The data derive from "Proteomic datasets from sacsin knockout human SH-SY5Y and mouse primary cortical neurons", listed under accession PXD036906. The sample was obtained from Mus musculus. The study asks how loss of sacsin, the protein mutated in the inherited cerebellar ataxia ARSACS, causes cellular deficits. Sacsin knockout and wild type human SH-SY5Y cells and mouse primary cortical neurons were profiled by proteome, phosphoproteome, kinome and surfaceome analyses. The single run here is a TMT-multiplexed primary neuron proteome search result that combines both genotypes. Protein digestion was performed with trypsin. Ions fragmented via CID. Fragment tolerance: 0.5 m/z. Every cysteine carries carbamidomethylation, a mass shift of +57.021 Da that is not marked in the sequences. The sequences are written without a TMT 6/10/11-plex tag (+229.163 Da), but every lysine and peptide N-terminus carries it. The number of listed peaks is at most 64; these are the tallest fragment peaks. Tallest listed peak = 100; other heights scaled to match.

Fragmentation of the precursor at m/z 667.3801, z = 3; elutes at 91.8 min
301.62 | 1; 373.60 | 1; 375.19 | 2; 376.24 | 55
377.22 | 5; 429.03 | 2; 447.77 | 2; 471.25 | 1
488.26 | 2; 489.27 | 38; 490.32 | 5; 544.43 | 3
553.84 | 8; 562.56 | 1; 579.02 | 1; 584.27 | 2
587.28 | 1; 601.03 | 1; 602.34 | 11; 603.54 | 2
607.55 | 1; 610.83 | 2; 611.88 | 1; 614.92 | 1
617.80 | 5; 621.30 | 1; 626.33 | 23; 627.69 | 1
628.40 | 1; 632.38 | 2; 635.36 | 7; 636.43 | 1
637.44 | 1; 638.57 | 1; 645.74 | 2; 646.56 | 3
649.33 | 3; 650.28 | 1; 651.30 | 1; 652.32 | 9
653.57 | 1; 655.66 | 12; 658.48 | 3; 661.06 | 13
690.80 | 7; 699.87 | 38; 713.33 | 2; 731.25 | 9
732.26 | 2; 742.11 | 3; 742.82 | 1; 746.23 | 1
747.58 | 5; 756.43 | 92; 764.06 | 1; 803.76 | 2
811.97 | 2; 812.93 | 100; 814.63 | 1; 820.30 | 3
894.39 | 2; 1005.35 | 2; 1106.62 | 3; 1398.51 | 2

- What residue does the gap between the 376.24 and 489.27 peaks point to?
  The gap is 113.03, which matches leucine or isoleucine (L/I), residue mass 113.08.

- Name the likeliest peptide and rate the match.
  AWYGLGQTYEILK (0.99)

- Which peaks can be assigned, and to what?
  376.24 y_1; 377.22 y_1 M+1; 447.77 y_5^2+; 489.27 y_2; 490.32 y_2 M+1; 553.84 b_8^2+; 602.34 y_3; 626.33 b_9-H2O^2+; 635.36 b_9^2+; 690.80 b_10-H2O^2+; 699.87 b_10^2+; 731.25 y_4; 732.26 y_4 M+1; 747.58 b_11-H2O^2+; 756.43 b_11^2+; 803.76 b_12-H2O^2+; 812.93 b_12^2+; 820.30 b_5; 894.39 y_5; 1005.35 b_7

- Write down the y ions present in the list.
  y1, y2, y3, y4 and y5.

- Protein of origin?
  Cell division cycle protein 23 homolog (Cdc23, Q8BGZ4), residues 401 to 413.

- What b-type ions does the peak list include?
  b5, b7, b8, b9, b10, b11 and b12.

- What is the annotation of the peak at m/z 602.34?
  m/z 602.34 represents y_3, namely the last 3 residues (ILK), charge 1+.